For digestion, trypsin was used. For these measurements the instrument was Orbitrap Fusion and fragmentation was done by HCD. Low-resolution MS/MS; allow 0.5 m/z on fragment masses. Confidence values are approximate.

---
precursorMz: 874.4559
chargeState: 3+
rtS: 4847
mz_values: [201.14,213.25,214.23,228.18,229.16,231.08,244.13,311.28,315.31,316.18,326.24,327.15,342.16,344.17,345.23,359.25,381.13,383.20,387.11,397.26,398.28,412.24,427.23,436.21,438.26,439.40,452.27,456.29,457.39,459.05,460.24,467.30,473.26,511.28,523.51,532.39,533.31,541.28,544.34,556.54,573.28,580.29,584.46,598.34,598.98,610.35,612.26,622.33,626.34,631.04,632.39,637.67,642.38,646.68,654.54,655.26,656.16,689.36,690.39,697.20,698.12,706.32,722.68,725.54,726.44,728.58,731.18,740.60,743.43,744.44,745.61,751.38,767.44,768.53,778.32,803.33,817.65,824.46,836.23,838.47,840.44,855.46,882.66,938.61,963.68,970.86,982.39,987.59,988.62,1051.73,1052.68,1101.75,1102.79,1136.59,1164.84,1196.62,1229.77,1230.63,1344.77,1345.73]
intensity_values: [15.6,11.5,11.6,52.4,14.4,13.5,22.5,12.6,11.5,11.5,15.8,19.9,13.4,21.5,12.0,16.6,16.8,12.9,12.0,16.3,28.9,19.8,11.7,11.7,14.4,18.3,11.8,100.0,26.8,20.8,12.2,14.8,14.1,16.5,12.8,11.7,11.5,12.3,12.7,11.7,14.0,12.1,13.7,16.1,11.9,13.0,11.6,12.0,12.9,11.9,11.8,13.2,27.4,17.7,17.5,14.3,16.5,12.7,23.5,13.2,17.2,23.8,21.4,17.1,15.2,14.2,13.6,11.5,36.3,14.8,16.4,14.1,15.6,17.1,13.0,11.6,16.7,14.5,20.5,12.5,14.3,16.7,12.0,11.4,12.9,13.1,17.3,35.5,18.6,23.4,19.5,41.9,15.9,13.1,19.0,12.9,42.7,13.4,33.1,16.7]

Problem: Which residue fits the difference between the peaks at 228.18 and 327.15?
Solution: That is a gap of 98.97, so it matches valine (V) (residue mass 99.07).

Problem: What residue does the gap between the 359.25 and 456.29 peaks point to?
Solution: The observed gap, 97.04, agrees with the residue mass of proline (P), 97.05.

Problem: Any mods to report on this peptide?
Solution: No.

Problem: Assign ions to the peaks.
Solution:
b2 228.18
b3 327.15
y3 359.25
b4 398.28
y4 456.29
y4 13C 457.39
b5 511.28
b6 598.34
y5 642.38
b14²⁺ 697.20
b15²⁺ or y6-H2O 725.54
y6 743.43
y6 13C 744.44
y8 987.59
y8 13C 988.62
b11 1051.73
b11 13C 1052.68
y9 1101.75
y9 13C 1102.79
b12 1164.84
y11 1229.77
y11 13C 1230.63
y12 1344.77
y12 13C 1345.73

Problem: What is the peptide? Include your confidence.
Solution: LNVALSGPVEALLDGANDETWPAIR (0.99)

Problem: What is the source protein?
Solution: Protein ROOT HAIR DEFECTIVE 3 (RHD3, P93042), residues 461 to 485 (other genes whose proteins hold it: 2).